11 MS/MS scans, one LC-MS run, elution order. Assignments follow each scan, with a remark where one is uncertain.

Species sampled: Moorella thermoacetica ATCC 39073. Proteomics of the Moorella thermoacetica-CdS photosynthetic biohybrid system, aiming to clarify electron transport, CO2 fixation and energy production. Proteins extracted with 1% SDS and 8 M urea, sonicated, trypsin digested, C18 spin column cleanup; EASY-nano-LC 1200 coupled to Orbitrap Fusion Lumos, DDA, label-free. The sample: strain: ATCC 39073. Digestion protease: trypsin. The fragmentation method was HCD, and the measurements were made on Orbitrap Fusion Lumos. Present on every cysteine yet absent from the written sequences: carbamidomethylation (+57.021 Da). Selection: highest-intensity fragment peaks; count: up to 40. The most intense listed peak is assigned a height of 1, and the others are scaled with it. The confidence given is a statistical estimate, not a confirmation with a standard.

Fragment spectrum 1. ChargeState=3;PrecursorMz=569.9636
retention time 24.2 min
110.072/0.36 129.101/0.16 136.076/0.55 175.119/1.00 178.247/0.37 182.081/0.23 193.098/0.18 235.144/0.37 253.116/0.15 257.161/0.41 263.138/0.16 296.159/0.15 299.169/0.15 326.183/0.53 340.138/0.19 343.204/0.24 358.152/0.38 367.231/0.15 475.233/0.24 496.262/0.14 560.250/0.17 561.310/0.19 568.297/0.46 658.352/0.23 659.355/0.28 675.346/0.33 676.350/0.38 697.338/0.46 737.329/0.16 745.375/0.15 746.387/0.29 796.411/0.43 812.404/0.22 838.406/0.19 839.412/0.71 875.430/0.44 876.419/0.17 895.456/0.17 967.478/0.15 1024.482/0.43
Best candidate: GYHIQAAAVVEHQQR isolated at M+1, good
Ions assigned:
- y1, 175.119
- y4, 568.297
- y5, 697.338
- y6, 796.411
- b3, 358.152
- b8, 812.404
- b3-H2O, 340.138
- a2, 193.098
- immonium H, 110.072
- immonium Y, 136.076

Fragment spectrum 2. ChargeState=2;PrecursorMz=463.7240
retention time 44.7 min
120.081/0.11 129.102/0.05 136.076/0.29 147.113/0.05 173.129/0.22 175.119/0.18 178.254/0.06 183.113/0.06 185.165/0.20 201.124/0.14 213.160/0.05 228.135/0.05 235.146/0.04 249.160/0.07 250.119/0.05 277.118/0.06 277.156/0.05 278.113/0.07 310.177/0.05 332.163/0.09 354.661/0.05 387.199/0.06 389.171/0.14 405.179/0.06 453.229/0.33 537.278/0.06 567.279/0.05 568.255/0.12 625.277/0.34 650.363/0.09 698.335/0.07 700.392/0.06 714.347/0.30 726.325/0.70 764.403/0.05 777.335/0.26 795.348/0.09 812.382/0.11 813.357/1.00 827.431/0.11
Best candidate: ISTGDMFR, firm
Ions assigned:
- y1, 175.119
- y3, 453.229
- y4, 568.255
- y5, 625.277
- y6, 726.325
- y7, 813.357
- b2, 201.124
- y6-H2O++, 354.661
- y7-H2O, 795.348
- b2-H2O, 183.113
- a2, 173.129
- immonium F, 120.081

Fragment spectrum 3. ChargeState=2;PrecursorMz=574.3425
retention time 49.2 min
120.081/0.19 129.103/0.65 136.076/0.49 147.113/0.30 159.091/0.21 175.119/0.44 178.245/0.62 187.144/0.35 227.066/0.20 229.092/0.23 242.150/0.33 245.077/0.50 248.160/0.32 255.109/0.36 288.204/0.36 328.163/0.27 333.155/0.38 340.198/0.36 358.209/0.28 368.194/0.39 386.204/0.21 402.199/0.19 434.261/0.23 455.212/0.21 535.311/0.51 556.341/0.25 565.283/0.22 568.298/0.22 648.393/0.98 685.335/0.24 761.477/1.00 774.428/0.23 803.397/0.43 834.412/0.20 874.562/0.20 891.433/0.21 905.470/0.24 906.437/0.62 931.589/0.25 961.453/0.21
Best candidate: GGTGLIITSVTK isolated at M+1, firm
Ions assigned:
- y1, 147.113
- y2, 248.160
- y4, 434.261
- y5, 535.311
- y6, 648.393
- y7, 761.477
- y8, 874.562
- y9, 931.589
- b5, 386.204
- y1-H2O, 129.103
- b4-H2O, 255.109
- b5-H2O, 368.194
- a5, 358.209

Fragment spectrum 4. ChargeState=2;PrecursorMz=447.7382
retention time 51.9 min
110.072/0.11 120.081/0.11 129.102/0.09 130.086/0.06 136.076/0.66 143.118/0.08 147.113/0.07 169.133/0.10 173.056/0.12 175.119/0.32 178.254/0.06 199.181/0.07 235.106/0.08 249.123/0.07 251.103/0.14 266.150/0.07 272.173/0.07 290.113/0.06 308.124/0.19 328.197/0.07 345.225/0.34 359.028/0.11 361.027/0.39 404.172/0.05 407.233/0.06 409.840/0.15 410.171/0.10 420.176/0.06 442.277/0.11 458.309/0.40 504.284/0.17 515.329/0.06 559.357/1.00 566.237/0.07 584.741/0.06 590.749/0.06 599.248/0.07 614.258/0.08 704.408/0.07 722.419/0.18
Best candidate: GN(deam)YTLGIR, good
Ions assigned:
- y1, 175.119
- y3, 345.225
- y4, 458.309
- y5, 559.357
- y6, 722.419
- b2, 173.056
- y3-NH3, 328.197
- y6-H2O, 704.408
- a3, 308.124
- immonium Y, 136.076

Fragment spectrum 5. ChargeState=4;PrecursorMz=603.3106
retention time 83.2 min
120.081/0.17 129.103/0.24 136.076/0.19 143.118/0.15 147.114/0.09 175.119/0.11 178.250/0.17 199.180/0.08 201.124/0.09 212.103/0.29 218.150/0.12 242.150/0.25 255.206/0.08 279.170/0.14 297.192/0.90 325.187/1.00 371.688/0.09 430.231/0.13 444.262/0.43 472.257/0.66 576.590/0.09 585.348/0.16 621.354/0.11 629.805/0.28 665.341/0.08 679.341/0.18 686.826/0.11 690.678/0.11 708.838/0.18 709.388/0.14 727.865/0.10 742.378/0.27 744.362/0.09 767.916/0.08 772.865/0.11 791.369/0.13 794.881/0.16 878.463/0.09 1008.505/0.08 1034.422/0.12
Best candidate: IQVPAEALTAPEVPLTPSQPDAK, carrying a calcium ion in place of two protons (+37.947 Da) at an undetermined site, tentative
Ions assigned:
- y1, 147.114
- y2, 218.150
- y4, 430.231
- y7, 742.378
- y7++, 371.688
- y13++, 708.838
- y14++, 744.362
- y15++, 794.881
- b2, 242.150
- b7, 709.388
- y1-H2O, 129.103
- y2-NH3, 201.124

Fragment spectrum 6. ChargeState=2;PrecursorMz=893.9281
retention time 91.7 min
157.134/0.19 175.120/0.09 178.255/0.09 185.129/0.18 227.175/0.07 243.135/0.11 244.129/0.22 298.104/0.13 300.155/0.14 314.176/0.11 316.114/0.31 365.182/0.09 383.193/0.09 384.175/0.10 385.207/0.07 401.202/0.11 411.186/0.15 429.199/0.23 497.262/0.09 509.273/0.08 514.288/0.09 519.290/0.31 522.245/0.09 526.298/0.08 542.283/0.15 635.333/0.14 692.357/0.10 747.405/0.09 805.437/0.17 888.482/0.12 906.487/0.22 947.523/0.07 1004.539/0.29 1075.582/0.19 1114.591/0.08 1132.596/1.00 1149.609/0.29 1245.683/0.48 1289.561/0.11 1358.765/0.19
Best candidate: no reliable match

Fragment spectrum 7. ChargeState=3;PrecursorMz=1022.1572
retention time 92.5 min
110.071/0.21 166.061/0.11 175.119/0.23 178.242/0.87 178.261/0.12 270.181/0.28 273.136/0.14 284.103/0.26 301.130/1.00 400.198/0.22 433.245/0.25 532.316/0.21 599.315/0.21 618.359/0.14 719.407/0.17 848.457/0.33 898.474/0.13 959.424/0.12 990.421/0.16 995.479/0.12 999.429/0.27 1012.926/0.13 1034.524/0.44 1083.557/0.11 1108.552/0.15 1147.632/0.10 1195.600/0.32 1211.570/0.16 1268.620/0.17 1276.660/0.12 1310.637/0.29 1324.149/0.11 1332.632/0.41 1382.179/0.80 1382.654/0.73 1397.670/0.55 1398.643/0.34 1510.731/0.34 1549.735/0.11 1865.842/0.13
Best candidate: YHVELSTRPDNAMGSEEIWETATSALR isolated at M+1, firm
Ions assigned:
- y1, 175.119
- y6, 618.359
- y7, 719.407
- y8, 848.457
- y9, 1034.524
- y11, 1276.660
- y14, 1549.735
- y22++, 1211.570
- y24++, 1332.632
- y25++, 1382.179
- b2, 301.130
- b3, 400.198
- b9, 1083.557
- a2, 273.136
- immonium H, 110.071

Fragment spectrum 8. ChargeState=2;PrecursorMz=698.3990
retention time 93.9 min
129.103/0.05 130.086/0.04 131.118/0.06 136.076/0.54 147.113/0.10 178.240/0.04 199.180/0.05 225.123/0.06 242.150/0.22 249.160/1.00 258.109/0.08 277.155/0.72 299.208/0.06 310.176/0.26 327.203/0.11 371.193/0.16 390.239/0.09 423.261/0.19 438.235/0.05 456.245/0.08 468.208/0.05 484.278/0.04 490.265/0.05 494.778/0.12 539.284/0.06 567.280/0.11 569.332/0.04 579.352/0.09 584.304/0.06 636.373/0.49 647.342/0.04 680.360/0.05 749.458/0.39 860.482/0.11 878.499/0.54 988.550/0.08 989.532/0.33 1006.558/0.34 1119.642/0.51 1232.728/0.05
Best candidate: YLLQEIGGVIYK, firm
Ions assigned:
- y1, 147.113
- y2, 310.176
- y3, 423.261
- y5, 579.352
- y6, 636.373
- y7, 749.458
- y8, 878.499
- y9, 1006.558
- y10, 1119.642
- y11, 1232.728
- b2, 277.155
- b3, 390.239
- b5, 647.342
- y1-H2O, 129.103
- y1-NH3, 130.086
- y8-H2O, 860.482
- y9-H2O, 988.550
- y9-NH3, 989.532
- y9-H2O++, 494.778
- a2, 249.160
- LQ internal, 242.150
- QE internal, 258.109
- IGGV internal, 327.203
- LQE internal, 371.193
- LLQE internal, 484.278
- immonium Y, 136.076

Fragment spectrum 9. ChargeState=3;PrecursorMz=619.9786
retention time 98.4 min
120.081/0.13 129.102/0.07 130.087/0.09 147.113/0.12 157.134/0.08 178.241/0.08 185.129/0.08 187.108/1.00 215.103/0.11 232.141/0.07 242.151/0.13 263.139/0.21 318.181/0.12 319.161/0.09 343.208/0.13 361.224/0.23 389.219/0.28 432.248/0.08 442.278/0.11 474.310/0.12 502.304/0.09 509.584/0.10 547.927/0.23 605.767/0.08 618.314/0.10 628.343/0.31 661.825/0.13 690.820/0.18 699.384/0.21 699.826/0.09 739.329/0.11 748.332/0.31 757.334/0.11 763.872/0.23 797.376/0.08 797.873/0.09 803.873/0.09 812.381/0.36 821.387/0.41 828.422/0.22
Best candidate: GSNMEAIAAAIEAGEVPAR isolated at M+1, good
Ions assigned:
- y3, 343.208
- y4, 442.278
- y6, 628.343
- y7, 699.384
- y8, 828.422

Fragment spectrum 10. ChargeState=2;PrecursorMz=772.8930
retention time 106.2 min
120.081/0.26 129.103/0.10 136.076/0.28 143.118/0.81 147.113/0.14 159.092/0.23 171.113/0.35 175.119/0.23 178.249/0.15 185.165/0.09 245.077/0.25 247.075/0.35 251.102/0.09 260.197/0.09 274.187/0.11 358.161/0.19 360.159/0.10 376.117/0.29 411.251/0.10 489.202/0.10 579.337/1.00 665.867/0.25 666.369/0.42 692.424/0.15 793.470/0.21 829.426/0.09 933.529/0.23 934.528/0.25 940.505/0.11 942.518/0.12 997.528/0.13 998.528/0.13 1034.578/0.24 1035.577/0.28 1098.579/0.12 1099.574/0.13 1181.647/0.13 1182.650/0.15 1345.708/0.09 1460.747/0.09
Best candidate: WTQWLFLQMYK isolated at M+1, fair
Ions assigned:
- y1, 147.113
- y6, 829.426
- y7, 942.518
- y1-H2O, 129.103
- immonium F, 120.081
- immonium Y, 136.076
- immonium W, 159.092

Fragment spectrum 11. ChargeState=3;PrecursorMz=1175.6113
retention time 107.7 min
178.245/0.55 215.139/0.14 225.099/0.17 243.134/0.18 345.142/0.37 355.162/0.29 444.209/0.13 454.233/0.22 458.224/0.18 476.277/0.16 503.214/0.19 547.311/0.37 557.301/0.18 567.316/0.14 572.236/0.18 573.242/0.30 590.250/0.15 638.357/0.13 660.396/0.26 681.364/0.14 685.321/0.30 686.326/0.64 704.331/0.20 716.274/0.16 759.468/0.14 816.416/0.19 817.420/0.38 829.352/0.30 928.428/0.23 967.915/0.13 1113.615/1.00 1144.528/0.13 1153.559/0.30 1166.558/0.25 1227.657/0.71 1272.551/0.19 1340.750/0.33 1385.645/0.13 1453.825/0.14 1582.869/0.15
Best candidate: IEADDEGVVTAGDIITGADVEILNPEQVIATVEK isolated at M+1, good
Ions assigned:
- y4, 476.277
- y5, 547.311
- y6, 660.396
- y7, 759.468
- y10, 1113.615
- y10++, 557.301
- y11, 1227.657
- y12, 1340.750
- y13, 1453.825
- y14, 1582.869
- b2, 243.134
- b8, 829.352
- b9, 928.428
- b13, 1272.551
- b14, 1385.645
- a2, 215.139
- TAGD internal, 345.142
- PEQ internal, 355.162
- LNPE internal, 454.233
- PEQVI internal, 567.316